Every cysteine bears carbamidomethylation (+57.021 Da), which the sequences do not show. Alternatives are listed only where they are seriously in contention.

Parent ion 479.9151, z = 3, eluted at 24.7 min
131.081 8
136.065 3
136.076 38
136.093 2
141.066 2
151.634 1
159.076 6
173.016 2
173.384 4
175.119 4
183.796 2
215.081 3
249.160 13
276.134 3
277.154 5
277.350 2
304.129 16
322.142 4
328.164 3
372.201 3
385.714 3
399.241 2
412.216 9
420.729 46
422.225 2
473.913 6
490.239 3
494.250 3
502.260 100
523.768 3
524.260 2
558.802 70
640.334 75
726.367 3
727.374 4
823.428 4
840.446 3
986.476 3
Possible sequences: {"GTYIYPPRPSMR": "confident, 99%"}
Mods: none; Explained intensity: 90%; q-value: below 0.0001; Protein match: Methylmalonyl-CoA mutase (scpA1, A0A0D8FXW3); Position in protein: 175-186; Neutral mass: 1436.723 Da; Residues whose order the peaks leave open: G1-T2, P7-R8, P9-M11
Annotation: 502.260 (y8^2+); 640.334 (y10^2+); 558.802 (y9^2+); 420.729 (y7^2+); 136.076 (imm Y); 304.129 (b3-H2O); 249.160 (internal-YI-CO); 412.216 (y7-NH3^2+); 131.081 (a2); 473.913 (p-H2O^3+); 159.076 (b2); 277.154 (internal-YI); 823.428 (y7-NH3); 175.119 (y1); 322.142 (b3); 372.201 (y6^2+); 490.239 (y4); 840.446 (y7); 726.367 (y6-NH3); 141.066 (b2-H2O)

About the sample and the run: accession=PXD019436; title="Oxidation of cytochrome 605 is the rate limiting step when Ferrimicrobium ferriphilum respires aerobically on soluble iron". Sample origin: Ferrimicrobium acidiphilum DSM 19497. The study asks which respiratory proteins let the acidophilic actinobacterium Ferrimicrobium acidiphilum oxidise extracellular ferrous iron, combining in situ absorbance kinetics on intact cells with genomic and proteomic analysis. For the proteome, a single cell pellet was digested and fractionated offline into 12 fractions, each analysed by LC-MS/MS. Recorded for this sample: strain: DSM 19497; material: cells. Enzyme used for proteolysis: trypsin. Instrument and fragmentation method: Orbitrap Fusion, HCD.